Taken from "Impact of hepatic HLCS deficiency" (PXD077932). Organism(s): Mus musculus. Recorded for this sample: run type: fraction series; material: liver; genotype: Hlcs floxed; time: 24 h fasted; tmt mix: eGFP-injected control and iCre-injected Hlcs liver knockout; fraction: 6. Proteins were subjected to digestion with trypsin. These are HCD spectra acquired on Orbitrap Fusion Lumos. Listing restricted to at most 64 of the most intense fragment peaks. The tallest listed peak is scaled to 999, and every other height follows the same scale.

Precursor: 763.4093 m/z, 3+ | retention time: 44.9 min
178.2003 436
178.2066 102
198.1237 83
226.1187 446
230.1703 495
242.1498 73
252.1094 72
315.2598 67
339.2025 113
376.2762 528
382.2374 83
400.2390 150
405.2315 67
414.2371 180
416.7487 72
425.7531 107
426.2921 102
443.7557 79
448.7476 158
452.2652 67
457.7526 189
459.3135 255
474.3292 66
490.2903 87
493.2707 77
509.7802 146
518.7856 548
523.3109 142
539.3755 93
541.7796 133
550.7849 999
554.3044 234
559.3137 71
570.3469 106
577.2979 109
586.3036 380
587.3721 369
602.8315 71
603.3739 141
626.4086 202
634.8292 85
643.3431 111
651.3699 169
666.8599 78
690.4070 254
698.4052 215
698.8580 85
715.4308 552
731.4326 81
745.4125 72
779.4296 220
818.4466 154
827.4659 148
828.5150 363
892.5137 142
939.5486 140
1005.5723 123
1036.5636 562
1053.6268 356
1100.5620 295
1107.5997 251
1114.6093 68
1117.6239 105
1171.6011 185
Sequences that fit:
- [+229.1629]-LM[+15.9949]ISHSADAPQIQQM[+15.9949]K[+229.1629] (0.99)
Chemical formula: C92[13C]8H168N24[15N]2O30S2
Monoisotopic mass: 2287.2070 Da
Intensity explained: 74%
Bond coverage: 14 of 15
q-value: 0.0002
Organism: Mus musculus
Peak annotations: int. PQ-CO at 198.1237, int. PQ at 226.1187, cleaved tag at 230.1703, int. QI at 242.1498, a1 at 315.2598, int. PQI at 339.2025, y1 at 376.2762, b5-H2O++ at 405.2315, b5++ at 414.2371, b2-CH4SO at 426.2921, b6-H2O++ at 448.7476, b6++ at 457.7526, y2-CH4SO at 459.3135, b2 at 490.2903, b7++ at 493.2707, y2 at 523.3109, b3-CH4SO at 539.3755, b8-H2O++ at 541.7796, b8++ at 550.7849, y7++ at 559.3137, b9-H2O++ at 577.2979, b9++ at 586.3036, y3-CH4SO at 587.3721, b3 at 603.3739, b4-CH4SO at 626.4086, b10++ at 634.8292, y9-H2O++ at 643.3431, y3 at 651.3699, b4 at 690.4070, b11++ at 698.8580, y4-CH4SO at 715.4308, y4 at 779.4296, b5 at 827.4659, y5-CH4SO at 828.5150, y5 at 892.5137, b8-CH4SO at 1036.5636, y7-CH4SO at 1053.6268, b8 at 1100.5620, b9-CH4SO at 1107.5997, y7 at 1117.6239, b9 at 1171.6011